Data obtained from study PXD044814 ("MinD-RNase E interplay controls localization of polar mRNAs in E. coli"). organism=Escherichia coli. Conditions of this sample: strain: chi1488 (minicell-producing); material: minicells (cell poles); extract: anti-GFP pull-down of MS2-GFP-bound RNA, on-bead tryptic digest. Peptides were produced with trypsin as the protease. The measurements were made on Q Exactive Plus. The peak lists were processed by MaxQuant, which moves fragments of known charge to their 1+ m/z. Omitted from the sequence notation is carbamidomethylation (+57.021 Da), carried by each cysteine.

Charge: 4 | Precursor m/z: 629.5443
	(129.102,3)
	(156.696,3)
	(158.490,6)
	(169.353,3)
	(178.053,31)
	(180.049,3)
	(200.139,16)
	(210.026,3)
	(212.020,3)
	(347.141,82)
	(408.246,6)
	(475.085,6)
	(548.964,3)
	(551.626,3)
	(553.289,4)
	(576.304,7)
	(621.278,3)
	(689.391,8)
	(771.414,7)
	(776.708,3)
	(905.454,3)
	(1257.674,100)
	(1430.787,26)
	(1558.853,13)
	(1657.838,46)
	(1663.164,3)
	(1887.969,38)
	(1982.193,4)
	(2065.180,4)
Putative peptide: M[Oxidation]M[Oxidation]MDSSNQQSNAKVELLDSARK, probability 0.25 or M[Oxidation]MM[Oxidation]DSSNQQSNAKVELLDSARK, probability 0.20 or MM[Oxidation]M[Oxidation]DSSNQQSNAKVELLDSARK, probability 0.15 or another sequence or form, probability 0.40
The doubt is over which residue is modified.
Measured neutral mass: 2514.148 Da
Peaks accounted for for the first candidate: 129.10 is y1-H2O | 576.30 is y5 | 689.39 is y6 | 771.41 is y14-NH3++ | 1430.79 is y13 | 1558.85 is y14 | 1887.97 is y17